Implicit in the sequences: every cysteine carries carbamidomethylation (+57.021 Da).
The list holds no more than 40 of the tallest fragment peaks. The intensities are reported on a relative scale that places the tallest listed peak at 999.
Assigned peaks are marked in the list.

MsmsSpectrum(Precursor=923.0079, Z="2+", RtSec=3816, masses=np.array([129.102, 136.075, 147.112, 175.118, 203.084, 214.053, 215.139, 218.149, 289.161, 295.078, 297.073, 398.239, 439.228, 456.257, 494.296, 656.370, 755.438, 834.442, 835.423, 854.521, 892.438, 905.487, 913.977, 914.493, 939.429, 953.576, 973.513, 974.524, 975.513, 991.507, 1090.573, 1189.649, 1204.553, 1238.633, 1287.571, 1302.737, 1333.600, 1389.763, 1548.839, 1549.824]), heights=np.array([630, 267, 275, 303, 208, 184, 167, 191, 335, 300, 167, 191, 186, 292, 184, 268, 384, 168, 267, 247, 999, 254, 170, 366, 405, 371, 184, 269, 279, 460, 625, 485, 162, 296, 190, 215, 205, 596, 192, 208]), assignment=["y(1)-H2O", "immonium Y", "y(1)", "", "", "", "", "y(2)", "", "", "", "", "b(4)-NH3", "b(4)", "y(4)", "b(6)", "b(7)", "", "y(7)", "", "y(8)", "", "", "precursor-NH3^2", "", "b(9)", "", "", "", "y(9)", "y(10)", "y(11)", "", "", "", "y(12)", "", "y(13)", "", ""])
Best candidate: KNNVSLVVVGPEDYLAK
How sure: firm, 99%
Formula: C83H137N21O26 | Mass error: -1.7 ppm | Share of listed intensity explained: 58% | Backbone bonds with an ion: 10 of 16 | Protein: Trifunctional purine biosynthetic protein adenosine-3 (A0A7M7G3M4) | Taxon: Nasonia vitripennis | Observed mass: 1844.001 Da | Stretches of unproven order: K1-V4, P11-D13, Y14-L15

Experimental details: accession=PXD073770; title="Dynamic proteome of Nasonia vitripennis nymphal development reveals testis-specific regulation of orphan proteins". Sample species: Nasonia vitripennis. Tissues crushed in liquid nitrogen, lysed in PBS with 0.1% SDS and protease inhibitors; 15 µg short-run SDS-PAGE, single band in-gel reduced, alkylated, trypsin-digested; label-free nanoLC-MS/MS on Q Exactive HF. Digestion protease: trypsin. Analysis was carried out on Q Exactive HF.